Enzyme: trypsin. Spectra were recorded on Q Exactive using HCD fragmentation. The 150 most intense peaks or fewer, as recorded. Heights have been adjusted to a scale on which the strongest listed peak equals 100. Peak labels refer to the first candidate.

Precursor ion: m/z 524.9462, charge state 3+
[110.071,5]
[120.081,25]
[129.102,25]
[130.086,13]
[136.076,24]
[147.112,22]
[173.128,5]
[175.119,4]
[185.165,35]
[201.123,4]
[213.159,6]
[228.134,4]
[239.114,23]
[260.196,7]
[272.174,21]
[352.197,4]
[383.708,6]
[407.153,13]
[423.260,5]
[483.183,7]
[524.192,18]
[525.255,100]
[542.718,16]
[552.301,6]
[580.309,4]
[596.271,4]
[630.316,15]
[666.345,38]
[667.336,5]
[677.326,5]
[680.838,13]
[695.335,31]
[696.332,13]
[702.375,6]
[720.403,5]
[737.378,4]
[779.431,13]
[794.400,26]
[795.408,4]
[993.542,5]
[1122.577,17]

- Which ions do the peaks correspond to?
  147.112 is y1; 260.196 is y2; 423.260 is y3; 552.301 is y4; 666.345 is y5; 779.431 is y6; 1122.577 is y9; 630.316 is y10(2+); 680.838 is y11(2+); 737.378 is y12(2+); 213.159 is b2; 580.309 is b5; 695.335 is b6; 794.400 is b7; 129.102 is y1-18; 130.086 is y1-17; 677.326 is b6-18; 185.165 is a2; 667.336 is a6; 228.134 is int(LN); 239.114 is int(TH); 352.197 is int(LTH); 407.153 is int(NEY); 483.183 is int(THED); 110.071 is imm H; 136.076 is imm Y; 696.332 is b6 M+1; 795.408 is b7 M+1

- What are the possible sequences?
  VLTHEDVLNEYLK
Confidence: 0.99
Other possibilities: n/a

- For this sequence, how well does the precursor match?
  By calculation the m/z is 524.9471, which means an error of -1.7 ppm.